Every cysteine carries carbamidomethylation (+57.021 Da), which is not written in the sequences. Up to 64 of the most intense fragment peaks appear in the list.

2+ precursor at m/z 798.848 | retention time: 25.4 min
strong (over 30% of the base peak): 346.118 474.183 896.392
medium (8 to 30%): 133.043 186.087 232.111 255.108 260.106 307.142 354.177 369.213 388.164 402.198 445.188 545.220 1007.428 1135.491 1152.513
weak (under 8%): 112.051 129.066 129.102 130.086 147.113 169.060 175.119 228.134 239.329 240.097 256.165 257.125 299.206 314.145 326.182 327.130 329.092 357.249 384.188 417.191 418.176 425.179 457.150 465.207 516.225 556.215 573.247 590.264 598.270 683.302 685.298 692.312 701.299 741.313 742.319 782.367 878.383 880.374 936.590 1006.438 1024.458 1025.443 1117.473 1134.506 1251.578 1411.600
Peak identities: 147.113 y1 | 307.142 y2 | 598.270 y4 | 685.298 y5 | 742.319 y6 | 896.392 y8 | 1024.458 y9 | 1152.513 y10 | 1251.578 y11 | 1411.600 y12 | 186.087 b2 | 346.118 b3 | 445.188 b4 | 573.247 b5 | 701.299 b6 | 129.102 y1-H2O | 130.086 y1-NH3 | 417.191 y3-H2O | 418.176 y3-NH3 | 878.383 y8-H2O | 1006.438 y9-H2O | 1007.428 y9-NH3 | 1134.506 y10-H2O | 1135.491 y10-NH3 | 169.060 b2-NH3 | 329.092 b3-NH3 | 556.215 b5-NH3 | 683.302 b6-H2O | 228.134 internal-VQ | 232.111 internal-CV-CO | 257.125 internal-QQ | 260.106 internal-CV | 354.177 internal-QQP | 388.164 internal-QCV | 516.225 internal-QCVQ | 133.043 immonium C(cam)
First choice: GQCVQQPGGSYQCK
Certainty: firm
Monoisotopic mass: 1595.6821 Da
Matched intensity: 66%
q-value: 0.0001
Protein match: Tenascin-like protein (GL50803_0014573, A8BMN6)
Location: 80-93
Taxon: Giardia intestinalis
Precursor neutral mass: 1595.681 Da

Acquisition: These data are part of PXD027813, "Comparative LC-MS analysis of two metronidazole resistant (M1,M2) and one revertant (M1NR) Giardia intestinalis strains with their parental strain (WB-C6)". The material is from Giardia lamblia ATCC 50803. Conditions of this sample: material: trophozoite cells; medium: TYI-S-33; strain: WB-C6; genotype: parental, metronidazole sensitive. Proteolytic enzyme: trypsin. How were the spectra acquired? On Q Exactive Plus, using HCD.